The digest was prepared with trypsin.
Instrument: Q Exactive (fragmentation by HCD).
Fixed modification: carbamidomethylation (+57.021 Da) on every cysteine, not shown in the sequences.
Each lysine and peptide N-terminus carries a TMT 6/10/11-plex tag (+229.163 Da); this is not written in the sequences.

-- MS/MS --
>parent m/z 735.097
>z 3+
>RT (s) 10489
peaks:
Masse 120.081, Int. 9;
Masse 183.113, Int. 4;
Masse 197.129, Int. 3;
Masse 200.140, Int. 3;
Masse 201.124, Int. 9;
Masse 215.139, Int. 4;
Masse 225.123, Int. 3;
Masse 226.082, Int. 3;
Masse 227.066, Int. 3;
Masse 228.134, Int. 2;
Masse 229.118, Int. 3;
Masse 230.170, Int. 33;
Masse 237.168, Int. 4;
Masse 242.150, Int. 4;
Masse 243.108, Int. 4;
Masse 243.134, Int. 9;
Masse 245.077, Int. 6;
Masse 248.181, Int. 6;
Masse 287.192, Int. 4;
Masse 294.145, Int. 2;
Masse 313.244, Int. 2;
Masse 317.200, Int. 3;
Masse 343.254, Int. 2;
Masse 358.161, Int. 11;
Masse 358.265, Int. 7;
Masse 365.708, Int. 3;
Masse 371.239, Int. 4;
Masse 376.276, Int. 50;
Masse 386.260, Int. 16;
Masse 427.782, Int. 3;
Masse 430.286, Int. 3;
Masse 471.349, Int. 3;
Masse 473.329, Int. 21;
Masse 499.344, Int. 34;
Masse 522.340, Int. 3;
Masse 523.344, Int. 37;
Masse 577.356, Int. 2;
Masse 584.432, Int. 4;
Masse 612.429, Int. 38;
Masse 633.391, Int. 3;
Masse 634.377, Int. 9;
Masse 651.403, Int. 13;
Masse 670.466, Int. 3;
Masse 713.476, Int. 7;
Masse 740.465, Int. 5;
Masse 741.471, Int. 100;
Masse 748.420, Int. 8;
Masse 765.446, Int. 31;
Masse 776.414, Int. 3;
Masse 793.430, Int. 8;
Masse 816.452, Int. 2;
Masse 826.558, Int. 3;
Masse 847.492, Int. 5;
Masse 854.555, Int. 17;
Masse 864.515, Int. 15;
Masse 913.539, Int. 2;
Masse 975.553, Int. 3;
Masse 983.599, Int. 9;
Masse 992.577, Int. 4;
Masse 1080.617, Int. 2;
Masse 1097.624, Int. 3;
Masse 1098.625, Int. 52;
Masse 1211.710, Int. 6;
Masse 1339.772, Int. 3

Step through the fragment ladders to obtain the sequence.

At charge 3+, a precursor m/z of 735.097 gives a neutral mass of 2202.269 Da.

y ions, from the C-terminus, starting at water plus a proton (19.018):
y1 376.276: +357.258 = K(+229.16)
y2 523.344: +147.068 = F
y3 651.403: +128.059 = Q
y4 765.446: +114.043 = N
y5 864.515: +99.069 = V
y6 992.577: +128.062 = Q
The whole peptide (MH+) lies 1210.70 above the last y ion, matching an unassigned stretch

b ladder from the N-terminus, baseline proton = 1.007:
b1 287.192: +286.185 = G with the terminal +229.16
b2 386.260: +99.068 = V
b3 499.344: +113.084 = L/I
b4 612.429: +113.085 = L/I
b5 741.471: +129.042 = E
b6 854.555: +113.084 = L/I
b7 983.599: +129.044 = E
b8 1098.625: +115.026 = D
b9 1211.710: +113.085 = L/I
b10 1339.772: +128.062 = Q

GVLLEIEDLQVNQFK matches; calculated mass 2202.267 Da. The mass differences alone cannot distinguish L from I.

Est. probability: 0.99
Annotated peaks: [(120.081, "immonium F"), (200.140, "internal QV-CO"), (201.124, "internal DL-CO"), (215.139, "internal LE-CO"), (225.123, "internal LE-H2O"), (227.066, "internal ED-H2O"), (228.134, "internal QV"), (229.118, "internal DL"), (230.170, "intact tag"), (242.150, "internal LQ"), (243.108, "internal NQ"), (243.134, "internal LE"), (245.077, "internal ED"), (287.192, "b(1)"), (358.161, "internal IED"), (358.265, "a(2)"), (376.276, "y(1)"), (386.260, "b(2)"), (471.349, "a(3)"), (499.344, "b(3)"), (523.344, "y(2)"), (584.432, "a(4)"), (612.429, "b(4)"), (633.391, "y(3)-H2O"), (634.377, "y(3)-NH3"), (651.403, "y(3)"), (713.476, "a(5)"), (741.471, "b(5)"), (748.420, "y(4)-NH3"), (765.446, "y(4)"), (826.558, "a(6)"), (847.492, "y(5)-NH3"), (854.555, "b(6)"), (864.515, "y(5)"), (975.553, "y(6)-NH3"), (983.599, "b(7)"), (992.577, "y(6)"), (1080.617, "b(8)-H2O"), (1098.625, "b(8)"), (1211.710, "b(9)"), (1339.772, "b(10)")]